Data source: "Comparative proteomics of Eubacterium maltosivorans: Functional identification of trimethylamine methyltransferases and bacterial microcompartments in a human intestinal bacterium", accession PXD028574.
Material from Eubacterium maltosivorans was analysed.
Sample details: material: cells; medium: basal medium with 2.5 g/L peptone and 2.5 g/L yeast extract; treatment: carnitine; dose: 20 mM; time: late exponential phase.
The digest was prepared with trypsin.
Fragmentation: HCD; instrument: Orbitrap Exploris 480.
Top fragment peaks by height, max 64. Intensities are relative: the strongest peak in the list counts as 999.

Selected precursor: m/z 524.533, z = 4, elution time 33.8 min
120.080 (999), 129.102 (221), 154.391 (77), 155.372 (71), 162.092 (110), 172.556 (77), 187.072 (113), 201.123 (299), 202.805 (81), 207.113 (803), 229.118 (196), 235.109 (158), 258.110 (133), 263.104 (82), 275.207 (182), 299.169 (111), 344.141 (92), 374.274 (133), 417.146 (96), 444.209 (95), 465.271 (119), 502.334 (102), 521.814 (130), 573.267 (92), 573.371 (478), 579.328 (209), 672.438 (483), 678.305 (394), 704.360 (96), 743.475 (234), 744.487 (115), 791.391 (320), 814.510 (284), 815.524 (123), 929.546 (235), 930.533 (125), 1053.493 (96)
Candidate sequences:
1. SFDKAELFDLDAAVAQVKK [99%]
Modifications: none
Molecular formula: C95H151N23O30
Bond coverage: 13 of 18
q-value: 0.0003
From protein: Large ribosomal subunit protein uL1 (rplA, A0A4P9CC81)
Protein's organism: Eubacterium maltosivorans
Measured neutral mass: 2094.103 Da
Peaks accounted for:
* 120.080 = Imm-F
* 129.102 = y1-H2O
* 187.072 = int DA
* 201.123 = int DL-CO
* 207.113 = a2
* 229.118 = int DL
* 235.109 = b2
* 263.104 = int FD
* 275.207 = y2
* 299.169 = int VAQ
* 344.141 = int DLD
* 374.274 = y3
* 444.209 = int DKAE
* 465.271 = y9++
* 502.334 = y4
* 521.814 = y10++
* 573.371 = y5
* 579.328 = y11++
* 672.438 = y6
* 678.305 = b6
* 743.475 = y7
* 791.391 = b7
* 814.510 = y8
* 929.546 = y9
* 1053.493 = b9